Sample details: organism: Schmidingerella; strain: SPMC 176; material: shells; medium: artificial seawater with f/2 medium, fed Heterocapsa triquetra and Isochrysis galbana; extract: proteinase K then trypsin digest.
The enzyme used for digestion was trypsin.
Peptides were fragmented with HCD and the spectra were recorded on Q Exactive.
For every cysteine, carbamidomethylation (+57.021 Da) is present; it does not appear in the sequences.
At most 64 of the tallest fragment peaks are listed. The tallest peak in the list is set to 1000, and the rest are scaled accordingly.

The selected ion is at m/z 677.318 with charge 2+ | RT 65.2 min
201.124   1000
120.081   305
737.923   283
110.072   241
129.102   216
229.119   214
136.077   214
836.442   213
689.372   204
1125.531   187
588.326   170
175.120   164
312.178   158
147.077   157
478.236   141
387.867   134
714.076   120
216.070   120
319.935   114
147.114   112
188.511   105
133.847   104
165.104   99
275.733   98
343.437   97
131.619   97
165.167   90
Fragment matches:
* 175.120 = y1 +R
* 312.178 = y2 +H
* 588.326 = y4 +YL
* 689.372 = y5 +T
* 836.442 = y6 +F
* 1125.531 = y8 +EC
* 229.119 = b2 +DI
* 201.124 = a2
* 110.072 = imm H
* 120.081 = imm F
* 136.077 = imm Y
Likeliest peptide: DIECFTYLHR (99%)
Share of listed intensity explained: 60%
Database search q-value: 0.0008
Termini: one end was not made by the enzyme